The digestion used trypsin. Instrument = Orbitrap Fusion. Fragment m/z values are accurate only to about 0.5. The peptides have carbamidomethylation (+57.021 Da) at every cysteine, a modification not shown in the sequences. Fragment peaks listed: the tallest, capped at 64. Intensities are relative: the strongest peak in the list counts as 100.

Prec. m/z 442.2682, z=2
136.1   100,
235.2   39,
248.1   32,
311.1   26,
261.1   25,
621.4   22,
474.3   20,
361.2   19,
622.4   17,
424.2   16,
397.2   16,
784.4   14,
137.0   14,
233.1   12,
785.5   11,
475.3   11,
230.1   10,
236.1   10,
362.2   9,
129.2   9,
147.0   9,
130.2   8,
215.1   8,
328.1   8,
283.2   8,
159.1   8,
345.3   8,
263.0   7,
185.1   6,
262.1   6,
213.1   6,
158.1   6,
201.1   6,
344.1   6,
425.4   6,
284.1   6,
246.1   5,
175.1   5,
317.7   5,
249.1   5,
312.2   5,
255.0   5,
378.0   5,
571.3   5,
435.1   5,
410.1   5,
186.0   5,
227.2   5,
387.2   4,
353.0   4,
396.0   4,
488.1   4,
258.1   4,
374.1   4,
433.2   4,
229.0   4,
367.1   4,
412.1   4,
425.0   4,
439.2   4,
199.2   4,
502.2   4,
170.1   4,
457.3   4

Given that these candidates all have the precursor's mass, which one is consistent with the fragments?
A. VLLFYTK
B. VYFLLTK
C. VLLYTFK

B = VYFLLTK. How many b and y ions match? 4 for A, 9 for B and 3 for C.

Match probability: 99%
Peak labels: 129.2 y1-18, 136.1 Imm-Y, 147.0 y1, 230.1 y2-18, 235.2 a2, 248.1 y2, 263.0 b2, 311.1 y5^2, 361.2 y3, 410.1 b3, 457.3 y4-17, 474.3 y4, 621.4 y5, 784.4 y6